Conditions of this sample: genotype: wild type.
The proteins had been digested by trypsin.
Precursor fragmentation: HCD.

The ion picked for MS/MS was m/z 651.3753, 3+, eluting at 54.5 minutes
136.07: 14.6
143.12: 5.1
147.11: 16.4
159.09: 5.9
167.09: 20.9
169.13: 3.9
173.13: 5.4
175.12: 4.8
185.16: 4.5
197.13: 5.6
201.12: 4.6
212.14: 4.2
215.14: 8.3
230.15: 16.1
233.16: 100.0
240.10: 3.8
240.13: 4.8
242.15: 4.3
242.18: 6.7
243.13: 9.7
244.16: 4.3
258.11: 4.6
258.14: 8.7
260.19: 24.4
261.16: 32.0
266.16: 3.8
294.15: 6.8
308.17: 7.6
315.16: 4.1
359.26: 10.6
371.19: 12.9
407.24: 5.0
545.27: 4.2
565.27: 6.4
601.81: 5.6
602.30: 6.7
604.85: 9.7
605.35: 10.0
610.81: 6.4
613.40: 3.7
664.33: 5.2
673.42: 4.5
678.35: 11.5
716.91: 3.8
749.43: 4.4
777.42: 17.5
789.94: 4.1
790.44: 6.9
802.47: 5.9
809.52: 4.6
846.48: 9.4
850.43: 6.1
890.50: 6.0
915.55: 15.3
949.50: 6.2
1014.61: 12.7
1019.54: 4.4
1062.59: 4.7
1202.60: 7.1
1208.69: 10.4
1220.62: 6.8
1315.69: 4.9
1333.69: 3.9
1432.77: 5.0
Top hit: LFLEQIH(cam)VLENSLVLK, probability 0.90
Modified residues: carbamidomethylation on H7; Formula: C91H150N22O25; Monoisotopic mass: 1951.1142 Da; Intensity explained: 62%; Bonds covered: 10 of 15; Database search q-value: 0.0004; Neutral mass: 1951.104 Da
Peaks accounted for:
136.07: 14.6 unassigned
143.12: 5.1 unassigned
147.11: 16.4 y1
159.09: 5.9 unassigned
167.09: 20.9 unassigned
169.13: 3.9 unassigned
173.13: 5.4 int SL-CO
175.12: 4.8 unassigned
185.16: 4.5 unassigned
197.13: 5.6 unassigned
201.12: 4.6 int SL
212.14: 4.2 unassigned
215.14: 8.3 int LE-CO
230.15: 16.1 unassigned
233.16: 100.0 a2
240.10: 3.8 int EQ-H2O
240.13: 4.8 unassigned
242.15: 4.3 int QI
242.18: 6.7 y2-H2O
243.13: 9.7 int LE
244.16: 4.3 unassigned
258.11: 4.6 int EQ
258.14: 8.7 unassigned
260.19: 24.4 y2
261.16: 32.0 b2
266.16: 3.8 int H(cam)V-CO
294.15: 6.8 int H(cam)V
308.17: 7.6 int IH(cam)
315.16: 4.1 int NSL
359.26: 10.6 y3
371.19: 12.9 int LEQ
407.24: 5.0 int IH(cam)V
545.27: 4.2 unassigned
565.27: 6.4 int EQIH(cam)
601.81: 5.6 unassigned
602.30: 6.7 unassigned
604.85: 9.7 y10++
605.35: 10.0 y10++ M+1
610.81: 6.4 unassigned
613.40: 3.7 unassigned
664.33: 5.2 unassigned
673.42: 4.5 y6
678.35: 11.5 unassigned
716.91: 3.8 y12-NH3++
749.43: 4.4 unassigned
777.42: 17.5 unassigned
789.94: 4.1 y13++
790.44: 6.9 y13++ M+1
802.47: 5.9 y7
809.52: 4.6 unassigned
846.48: 9.4 y14++
850.43: 6.1 unassigned
890.50: 6.0 unassigned
915.55: 15.3 y8
949.50: 6.2 unassigned
1014.61: 12.7 y9
1019.54: 4.4 unassigned
1062.59: 4.7 unassigned
1202.60: 7.1 unassigned
1208.69: 10.4 y10
1220.62: 6.8 unassigned
1315.69: 4.9 unassigned
1333.69: 3.9 unassigned
1432.77: 5.0 unassigned